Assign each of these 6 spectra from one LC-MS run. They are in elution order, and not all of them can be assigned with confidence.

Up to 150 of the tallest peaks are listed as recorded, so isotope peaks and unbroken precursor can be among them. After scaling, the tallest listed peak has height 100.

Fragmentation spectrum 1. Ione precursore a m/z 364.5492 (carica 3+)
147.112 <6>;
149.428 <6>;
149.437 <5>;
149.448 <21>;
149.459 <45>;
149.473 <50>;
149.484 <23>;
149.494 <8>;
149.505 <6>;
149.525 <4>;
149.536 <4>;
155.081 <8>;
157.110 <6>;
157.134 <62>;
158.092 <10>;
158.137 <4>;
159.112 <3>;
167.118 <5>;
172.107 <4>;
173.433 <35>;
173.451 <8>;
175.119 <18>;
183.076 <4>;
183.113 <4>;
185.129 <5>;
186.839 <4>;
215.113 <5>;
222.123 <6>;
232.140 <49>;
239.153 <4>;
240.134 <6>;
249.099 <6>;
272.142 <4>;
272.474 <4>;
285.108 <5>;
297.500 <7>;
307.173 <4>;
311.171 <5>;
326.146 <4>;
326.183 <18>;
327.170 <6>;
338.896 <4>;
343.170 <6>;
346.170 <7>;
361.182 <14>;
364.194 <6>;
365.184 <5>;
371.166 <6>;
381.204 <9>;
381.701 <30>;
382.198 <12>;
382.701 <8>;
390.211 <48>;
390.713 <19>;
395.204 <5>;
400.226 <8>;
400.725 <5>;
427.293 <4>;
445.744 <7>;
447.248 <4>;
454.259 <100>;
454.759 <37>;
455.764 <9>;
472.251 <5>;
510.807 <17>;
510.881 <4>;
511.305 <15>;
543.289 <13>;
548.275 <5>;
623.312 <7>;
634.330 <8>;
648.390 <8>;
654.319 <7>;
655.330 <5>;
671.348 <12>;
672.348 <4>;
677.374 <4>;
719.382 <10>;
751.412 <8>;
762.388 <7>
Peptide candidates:
* AIIKYRDGR (uncertain, 55%)
* anything else (uncertain, 45%)
Fragment ions: 175.119: y(1); 232.140: y(2); 454.259: y(7)(2+); 185.129: b(2); 157.110: y(1)-H2O; 158.092: y(1)-NH3; 215.113: y(2)-NH3; 445.744: y(7)-NH3(2+); 167.118: b(2)-H2O; 157.134: a(2); 158.137: a(2)+i; 454.759: y(7)(2+)+i

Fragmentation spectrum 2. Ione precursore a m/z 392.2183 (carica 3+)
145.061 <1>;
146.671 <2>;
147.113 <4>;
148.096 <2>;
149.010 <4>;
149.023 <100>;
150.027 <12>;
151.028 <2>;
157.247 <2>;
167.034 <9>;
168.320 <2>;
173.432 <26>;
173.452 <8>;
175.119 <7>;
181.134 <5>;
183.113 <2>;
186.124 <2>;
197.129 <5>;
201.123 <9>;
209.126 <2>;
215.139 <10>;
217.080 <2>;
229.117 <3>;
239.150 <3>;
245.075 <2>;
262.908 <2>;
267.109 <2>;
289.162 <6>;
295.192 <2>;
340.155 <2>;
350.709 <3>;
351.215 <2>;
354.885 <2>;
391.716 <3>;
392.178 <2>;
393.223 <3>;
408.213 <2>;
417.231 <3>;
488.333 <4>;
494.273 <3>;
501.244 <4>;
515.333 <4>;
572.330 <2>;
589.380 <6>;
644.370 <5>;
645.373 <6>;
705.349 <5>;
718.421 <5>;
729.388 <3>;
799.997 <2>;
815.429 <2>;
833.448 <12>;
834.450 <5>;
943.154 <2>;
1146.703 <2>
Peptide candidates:
* VEIDETGKRK (probable, 95%)
Fragment ions: 147.113: y(1); 488.333: y(4); 589.380: y(5); 295.192: y(5)(2+); 718.421: y(6); 833.448: y(7); 417.231: y(7)(2+); 229.117: b(2); 350.709: y(6)-H2O(2+); 815.429: y(7)-H2O; 201.123: a(2); 834.450: y(7)+i

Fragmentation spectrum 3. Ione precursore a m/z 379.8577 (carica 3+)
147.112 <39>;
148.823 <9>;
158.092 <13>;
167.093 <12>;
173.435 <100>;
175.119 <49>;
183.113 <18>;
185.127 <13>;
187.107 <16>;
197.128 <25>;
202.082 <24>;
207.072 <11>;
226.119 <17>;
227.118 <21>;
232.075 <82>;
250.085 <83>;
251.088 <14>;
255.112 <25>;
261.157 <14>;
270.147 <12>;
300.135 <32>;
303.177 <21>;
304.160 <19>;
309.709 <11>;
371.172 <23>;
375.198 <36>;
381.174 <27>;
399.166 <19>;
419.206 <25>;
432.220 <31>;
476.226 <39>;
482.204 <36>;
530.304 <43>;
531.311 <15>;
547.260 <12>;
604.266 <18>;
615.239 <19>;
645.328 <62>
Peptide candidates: unassigned

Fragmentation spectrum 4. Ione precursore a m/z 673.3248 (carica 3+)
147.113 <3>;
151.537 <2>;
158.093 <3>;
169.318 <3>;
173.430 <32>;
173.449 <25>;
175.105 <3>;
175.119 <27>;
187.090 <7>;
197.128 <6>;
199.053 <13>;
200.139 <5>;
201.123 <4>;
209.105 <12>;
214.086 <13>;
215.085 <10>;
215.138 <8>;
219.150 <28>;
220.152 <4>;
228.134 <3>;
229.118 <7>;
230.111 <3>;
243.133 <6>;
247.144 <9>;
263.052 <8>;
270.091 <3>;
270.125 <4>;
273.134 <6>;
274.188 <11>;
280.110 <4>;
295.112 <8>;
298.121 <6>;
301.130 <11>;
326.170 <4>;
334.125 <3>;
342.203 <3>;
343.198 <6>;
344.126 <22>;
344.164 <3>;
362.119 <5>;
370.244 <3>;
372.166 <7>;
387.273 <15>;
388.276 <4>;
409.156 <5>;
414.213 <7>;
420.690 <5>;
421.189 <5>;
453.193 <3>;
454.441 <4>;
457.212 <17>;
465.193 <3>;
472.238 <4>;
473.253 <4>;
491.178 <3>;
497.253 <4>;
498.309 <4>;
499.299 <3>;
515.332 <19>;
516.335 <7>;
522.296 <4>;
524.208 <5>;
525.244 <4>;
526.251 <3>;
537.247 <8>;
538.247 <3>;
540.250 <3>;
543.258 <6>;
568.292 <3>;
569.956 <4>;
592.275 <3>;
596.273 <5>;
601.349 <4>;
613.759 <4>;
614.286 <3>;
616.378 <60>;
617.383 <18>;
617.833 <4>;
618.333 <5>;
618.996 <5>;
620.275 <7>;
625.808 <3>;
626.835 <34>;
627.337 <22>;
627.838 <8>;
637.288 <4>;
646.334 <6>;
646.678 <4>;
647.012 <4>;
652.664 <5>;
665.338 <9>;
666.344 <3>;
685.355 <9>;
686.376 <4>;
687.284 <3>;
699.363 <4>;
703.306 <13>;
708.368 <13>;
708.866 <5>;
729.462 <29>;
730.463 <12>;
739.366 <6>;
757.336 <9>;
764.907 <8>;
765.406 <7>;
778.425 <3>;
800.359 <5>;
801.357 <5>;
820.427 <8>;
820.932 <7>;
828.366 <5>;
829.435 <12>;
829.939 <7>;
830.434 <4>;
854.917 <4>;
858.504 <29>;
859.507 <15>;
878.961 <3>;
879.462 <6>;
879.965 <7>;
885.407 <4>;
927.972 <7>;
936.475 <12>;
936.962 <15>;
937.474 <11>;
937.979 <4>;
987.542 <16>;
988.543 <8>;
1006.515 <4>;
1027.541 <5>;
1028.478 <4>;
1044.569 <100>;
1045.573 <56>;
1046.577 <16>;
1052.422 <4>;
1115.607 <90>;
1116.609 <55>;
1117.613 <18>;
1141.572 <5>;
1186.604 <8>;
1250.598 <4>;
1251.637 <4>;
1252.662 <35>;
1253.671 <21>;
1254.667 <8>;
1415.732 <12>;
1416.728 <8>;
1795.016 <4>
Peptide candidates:
* FVFM[+15.9949]NIDEDIIKNM[+15.9949]TR (uncertain, 60%)
* anything else (uncertain, 40%)
Fragment ions: 175.119: y(1); 537.247: y(4); 665.338: y(5); 778.425: y(6); 1006.515: y(8); 568.292: y(9)(2+); 1250.598: y(10); 625.808: y(10)(2+); 739.366: y(12)(2+); 247.144: b(2); 158.093: y(1)-NH3; 1186.604: y(10)-CH4SO; 637.288: b(5)-H2O; 219.150: a(2); 220.152: a(2)+i; 538.247: y(4)+i; 666.344: y(5)+i

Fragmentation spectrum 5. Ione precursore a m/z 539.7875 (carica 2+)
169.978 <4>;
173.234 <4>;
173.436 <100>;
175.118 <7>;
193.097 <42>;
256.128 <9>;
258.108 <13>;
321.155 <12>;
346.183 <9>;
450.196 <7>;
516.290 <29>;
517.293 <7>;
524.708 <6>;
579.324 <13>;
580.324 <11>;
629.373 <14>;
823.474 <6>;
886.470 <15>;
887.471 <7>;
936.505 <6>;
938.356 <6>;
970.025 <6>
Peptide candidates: no reliable match

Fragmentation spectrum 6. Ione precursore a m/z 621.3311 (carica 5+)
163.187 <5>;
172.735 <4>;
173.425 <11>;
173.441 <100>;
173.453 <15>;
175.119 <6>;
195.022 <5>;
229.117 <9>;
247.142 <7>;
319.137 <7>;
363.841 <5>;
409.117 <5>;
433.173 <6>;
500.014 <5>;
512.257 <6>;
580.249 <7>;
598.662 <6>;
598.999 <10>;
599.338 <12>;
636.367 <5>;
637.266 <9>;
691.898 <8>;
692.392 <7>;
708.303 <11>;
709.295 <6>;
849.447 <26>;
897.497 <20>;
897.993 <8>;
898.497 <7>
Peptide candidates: unidentified

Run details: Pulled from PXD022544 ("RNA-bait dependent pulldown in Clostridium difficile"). The analysed material came from Clostridioides difficile 630. Recorded for this sample: strain: 630; material: cell lysate; extract: RNA-bait pull-down eluate (streptavidin beads). Proteins were proteolysed with trypsin. Spectra from Orbitrap Fusion, fragmentation method HCD.